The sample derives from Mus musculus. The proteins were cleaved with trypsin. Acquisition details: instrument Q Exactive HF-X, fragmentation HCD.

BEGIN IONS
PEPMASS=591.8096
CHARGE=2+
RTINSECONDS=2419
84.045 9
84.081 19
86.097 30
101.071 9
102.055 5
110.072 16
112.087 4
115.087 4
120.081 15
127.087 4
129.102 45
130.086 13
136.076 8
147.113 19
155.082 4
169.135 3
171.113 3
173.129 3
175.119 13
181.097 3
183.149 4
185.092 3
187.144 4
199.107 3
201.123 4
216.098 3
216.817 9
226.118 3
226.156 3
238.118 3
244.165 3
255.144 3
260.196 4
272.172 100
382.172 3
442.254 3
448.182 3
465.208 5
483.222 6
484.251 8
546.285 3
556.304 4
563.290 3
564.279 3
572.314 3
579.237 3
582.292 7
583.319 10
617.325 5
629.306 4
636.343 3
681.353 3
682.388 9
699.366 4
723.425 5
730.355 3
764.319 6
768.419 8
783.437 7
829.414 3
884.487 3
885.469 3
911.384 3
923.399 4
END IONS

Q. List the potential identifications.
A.
  SGGPTTVVPDPR (99%)

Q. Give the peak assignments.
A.
- 272.172: y2
- 175.119: y1
- 583.319: y5
- 682.388: y6
- 484.251: y4
- 783.437: y7
- 582.292: b7-H2O
- 483.222: b6-H2O
- 699.366: b8
- 112.087: Imm-R-NH3
- 382.172: b5-H2O
- 255.144: y2-NH3
- 681.353: b8-H2O
- 884.487: y8

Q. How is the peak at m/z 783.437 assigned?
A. That's y7 at m/z 783.437, in other words the last 7 residues (TVVPDPR), charge 1+.